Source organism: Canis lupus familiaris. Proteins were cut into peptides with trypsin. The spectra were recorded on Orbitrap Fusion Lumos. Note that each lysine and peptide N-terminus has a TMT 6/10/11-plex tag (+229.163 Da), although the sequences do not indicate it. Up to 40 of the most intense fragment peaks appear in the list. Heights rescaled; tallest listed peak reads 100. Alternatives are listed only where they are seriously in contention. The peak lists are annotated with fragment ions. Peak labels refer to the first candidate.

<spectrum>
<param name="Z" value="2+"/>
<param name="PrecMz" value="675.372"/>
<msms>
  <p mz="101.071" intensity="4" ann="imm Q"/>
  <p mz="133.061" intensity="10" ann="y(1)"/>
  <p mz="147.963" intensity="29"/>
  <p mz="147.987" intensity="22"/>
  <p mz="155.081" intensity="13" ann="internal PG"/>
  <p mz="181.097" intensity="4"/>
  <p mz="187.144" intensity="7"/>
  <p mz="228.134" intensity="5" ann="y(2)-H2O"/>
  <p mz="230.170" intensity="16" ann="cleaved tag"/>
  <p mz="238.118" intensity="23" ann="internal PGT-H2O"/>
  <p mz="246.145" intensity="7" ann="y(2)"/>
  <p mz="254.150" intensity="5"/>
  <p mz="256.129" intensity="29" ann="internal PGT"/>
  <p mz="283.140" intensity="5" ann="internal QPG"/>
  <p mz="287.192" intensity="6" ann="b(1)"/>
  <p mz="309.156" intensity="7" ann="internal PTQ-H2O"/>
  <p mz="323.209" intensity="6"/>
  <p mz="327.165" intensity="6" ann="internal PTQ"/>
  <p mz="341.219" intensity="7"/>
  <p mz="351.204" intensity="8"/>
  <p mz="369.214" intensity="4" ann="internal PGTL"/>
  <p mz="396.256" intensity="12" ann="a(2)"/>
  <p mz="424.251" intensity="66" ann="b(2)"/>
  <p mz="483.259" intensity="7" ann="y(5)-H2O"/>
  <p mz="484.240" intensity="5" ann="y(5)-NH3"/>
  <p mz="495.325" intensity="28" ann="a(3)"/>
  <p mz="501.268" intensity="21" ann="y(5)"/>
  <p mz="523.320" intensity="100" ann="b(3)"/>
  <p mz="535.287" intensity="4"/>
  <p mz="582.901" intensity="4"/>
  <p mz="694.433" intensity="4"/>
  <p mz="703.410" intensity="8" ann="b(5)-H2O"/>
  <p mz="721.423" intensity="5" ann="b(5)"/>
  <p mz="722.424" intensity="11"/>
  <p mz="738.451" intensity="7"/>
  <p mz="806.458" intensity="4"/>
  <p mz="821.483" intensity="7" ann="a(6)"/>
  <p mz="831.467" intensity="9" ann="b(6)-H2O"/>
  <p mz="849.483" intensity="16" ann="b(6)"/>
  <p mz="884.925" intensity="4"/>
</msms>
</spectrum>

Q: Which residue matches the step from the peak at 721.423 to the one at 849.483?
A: The difference is 128.060, which corresponds to glutamine (Q), residue mass 128.059.

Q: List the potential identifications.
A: GHVPTQPGTLN [near certain, 99%]

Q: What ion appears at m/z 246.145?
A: m/z 246.145 represents y(2), namely the last 2 residues (LN), charge 1+.